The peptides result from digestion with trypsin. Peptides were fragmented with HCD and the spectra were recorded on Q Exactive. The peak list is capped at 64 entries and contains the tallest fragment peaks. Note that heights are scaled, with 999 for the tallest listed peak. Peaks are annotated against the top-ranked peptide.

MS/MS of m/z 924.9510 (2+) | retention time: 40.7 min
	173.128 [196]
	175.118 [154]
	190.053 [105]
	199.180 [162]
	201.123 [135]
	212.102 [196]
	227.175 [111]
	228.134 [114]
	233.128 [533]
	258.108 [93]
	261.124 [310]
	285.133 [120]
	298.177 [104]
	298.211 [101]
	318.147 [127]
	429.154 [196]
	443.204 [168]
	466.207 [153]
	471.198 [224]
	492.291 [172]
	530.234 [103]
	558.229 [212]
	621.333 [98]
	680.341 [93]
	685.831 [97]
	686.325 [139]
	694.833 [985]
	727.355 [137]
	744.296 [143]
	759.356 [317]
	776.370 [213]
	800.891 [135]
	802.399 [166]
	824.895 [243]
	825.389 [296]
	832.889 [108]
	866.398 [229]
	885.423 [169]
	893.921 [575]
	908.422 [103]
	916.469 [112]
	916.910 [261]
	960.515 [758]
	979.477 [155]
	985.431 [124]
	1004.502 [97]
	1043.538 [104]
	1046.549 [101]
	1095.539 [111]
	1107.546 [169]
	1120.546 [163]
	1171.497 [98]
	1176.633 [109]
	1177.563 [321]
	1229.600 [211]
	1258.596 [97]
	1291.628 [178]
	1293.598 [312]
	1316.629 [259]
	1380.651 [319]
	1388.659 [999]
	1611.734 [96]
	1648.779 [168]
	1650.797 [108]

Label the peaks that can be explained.
a2 173.128
y1 175.118
b2 201.123
b3 298.177
internal PNGC(cam) 429.154
y4 492.291
y5 621.333
y12-H2O++ 685.831
y12-NH3++ 686.325
y12++ 694.833
y13++ 776.370
y14++ 824.895
y14++ isotope 825.389
y8 960.515
y9 1120.546
y10 1177.563
y11 1291.628
y12 1388.659
y14 1648.779

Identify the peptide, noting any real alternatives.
{"SIPYPNGC(cam)PEIEGLFR": 0.99}

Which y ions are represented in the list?
y1, y4, y5, y8, y9, y10, y11, y12, y13 and y14.

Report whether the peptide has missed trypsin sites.
None present.

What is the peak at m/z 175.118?
The peak at m/z 175.118 is the ion y1, which here means the last residue (R), charge 1+.